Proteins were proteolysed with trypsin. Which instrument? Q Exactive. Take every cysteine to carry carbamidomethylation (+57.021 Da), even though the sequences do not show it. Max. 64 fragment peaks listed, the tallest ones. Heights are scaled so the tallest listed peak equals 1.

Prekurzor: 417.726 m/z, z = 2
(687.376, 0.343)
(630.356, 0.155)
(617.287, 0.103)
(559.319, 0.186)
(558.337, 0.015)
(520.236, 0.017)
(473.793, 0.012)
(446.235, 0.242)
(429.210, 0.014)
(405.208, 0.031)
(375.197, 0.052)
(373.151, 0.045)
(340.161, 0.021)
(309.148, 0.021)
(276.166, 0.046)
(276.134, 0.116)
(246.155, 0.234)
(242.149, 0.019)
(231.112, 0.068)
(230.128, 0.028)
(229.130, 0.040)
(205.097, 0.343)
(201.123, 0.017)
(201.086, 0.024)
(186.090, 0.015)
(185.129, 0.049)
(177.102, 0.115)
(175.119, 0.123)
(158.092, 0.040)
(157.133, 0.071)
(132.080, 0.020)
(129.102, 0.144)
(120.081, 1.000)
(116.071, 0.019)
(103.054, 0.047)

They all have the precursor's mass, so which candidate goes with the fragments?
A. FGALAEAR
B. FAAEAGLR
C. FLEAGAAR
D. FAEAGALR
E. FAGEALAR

Choose A, FGALAEAR.

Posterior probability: 99%
Matched peaks: 120.081 -> imm(F), 205.097 -> b2, 687.376 -> y7, 446.235 -> y4, 246.155 -> y2, 559.319 -> y5, 630.356 -> y6, 175.119 -> y1, 276.134 -> b3, 177.102 -> a2, 157.133 -> internal-AL-CO, 375.197 -> y3, 185.129 -> internal-AL, 158.092 -> y1-NH3, 229.130 -> y2-NH3, 201.086 -> internal-AE, 242.149 -> internal-GAL, 429.210 -> y4-NH3